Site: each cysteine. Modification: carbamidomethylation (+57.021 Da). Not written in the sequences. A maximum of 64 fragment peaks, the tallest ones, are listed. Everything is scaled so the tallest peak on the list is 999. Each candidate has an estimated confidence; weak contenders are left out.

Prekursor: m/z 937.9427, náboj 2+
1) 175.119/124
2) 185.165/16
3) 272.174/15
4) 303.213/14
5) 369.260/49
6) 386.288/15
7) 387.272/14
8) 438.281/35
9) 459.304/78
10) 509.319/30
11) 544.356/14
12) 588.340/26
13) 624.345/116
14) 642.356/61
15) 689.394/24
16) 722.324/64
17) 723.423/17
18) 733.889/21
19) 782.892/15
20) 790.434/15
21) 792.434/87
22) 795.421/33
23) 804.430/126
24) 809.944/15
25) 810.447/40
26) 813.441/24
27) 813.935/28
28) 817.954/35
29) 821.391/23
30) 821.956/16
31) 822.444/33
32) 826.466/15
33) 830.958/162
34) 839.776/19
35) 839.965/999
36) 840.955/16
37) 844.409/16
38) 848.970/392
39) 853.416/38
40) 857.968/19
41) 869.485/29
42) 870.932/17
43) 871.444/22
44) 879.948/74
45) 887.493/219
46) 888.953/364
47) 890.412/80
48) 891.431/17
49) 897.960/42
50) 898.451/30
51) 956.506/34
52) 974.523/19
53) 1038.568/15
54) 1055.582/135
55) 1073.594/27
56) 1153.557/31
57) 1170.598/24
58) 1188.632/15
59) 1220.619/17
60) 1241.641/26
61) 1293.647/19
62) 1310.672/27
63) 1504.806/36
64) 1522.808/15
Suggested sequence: VIRS(+79.97)ADVS(+79.97)PTTEGVKR, 0.98
Mods: phosphorylation on S4 and phosphorylation on S8
Calculated mass: 1873.8700 Da
Precursor mass error: +0.4 ppm
Share of listed intensity explained: 37%
Bonds covered: 10 of 15
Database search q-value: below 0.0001
Ions assigned:
  175.119 y1
  185.165 a2
  303.213 y2
  369.260 b3
  438.281 b4-H3PO4
  459.304 y4
  509.319 b5-H3PO4
  588.340 y5
  624.345 b6-H3PO4
  689.394 y6
  722.324 b6
  723.423 b7-H3PO4
  790.434 y7
  821.391 b7
  869.485 y8-H2O
  887.493 y8
  888.953 precursor-H3PO4^2
  890.412 b8-H3PO4
  956.506 y9-H3PO4
  1055.582 y10-H3PO4
  1153.557 y10
  1170.598 y11-H3PO4
  1241.641 y12-H3PO4

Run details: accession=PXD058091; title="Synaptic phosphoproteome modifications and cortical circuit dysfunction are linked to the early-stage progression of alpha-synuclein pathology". Sampled organism(s): Mus musculus. Conditions of this sample: strain: C57; material: sensorimotor cortex homogenate; treatment: alpha-synuclein preformed fibrils; time: 3 months post-injection; extract: phosphopeptide enrichment (PolyMAC). Peptides were produced with trypsin as the protease. The mass spectrometer used was Orbitrap Fusion Lumos, with HCD as the fragmentation method.